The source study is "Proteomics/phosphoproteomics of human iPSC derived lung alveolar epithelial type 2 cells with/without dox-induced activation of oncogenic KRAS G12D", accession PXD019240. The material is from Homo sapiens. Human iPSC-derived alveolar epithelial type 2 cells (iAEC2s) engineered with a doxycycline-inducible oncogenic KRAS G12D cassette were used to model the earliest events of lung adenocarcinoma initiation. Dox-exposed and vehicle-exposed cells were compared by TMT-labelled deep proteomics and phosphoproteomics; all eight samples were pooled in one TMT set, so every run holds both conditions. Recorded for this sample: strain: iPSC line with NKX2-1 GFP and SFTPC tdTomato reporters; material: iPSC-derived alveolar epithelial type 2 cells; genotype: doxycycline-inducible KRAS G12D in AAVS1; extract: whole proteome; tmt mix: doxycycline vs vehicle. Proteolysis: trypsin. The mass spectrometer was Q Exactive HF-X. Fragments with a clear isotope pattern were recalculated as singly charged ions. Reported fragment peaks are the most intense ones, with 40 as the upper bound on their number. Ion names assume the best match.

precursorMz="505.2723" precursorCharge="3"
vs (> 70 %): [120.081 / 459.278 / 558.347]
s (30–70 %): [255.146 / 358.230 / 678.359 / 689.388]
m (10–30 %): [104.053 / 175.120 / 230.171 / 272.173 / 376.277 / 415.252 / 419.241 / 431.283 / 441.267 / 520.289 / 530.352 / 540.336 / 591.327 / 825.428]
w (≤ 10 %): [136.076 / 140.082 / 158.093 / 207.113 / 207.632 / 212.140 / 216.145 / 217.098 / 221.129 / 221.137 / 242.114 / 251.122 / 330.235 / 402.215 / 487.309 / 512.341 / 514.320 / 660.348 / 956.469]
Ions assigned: 104.053 -> imm. M, 120.081 -> imm. F, 158.093 -> y1-NH3+, 175.120 -> y1+, 230.171 -> whole tag, 255.146 -> y2-NH3+, 272.173 -> y2+, 330.235 -> a1+, 358.230 -> b1+, 402.215 -> y3-NH3+, 419.241 -> y3+, 431.283 -> a2+, 441.267 -> b2-H2O+, 459.278 -> b2+, 520.289 -> y4+, 530.352 -> a3+, 540.336 -> b3-H2O+, 558.347 -> b3+, 591.327 -> y5+, 660.348 -> y6-H2O+, 678.359 -> y6+, 689.388 -> b4+, 825.428 -> y7+, 956.469 -> y8+
Leading candidate: (+229.16)-QTVMFSATFPR
Estimated probability: 99%
Alternatives: none
Mods: a TMT 6/10/11-plex tag on the N-terminus
Calculated monoisotopic mass: 1512.7962 Da
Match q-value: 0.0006
Protein: Probable ATP-dependent RNA helicase DDX46 (DDX46, Q7L014)
Protein's organism: Homo sapiens
Precursor neutral mass: 1512.795 Da
Order taken from the database: none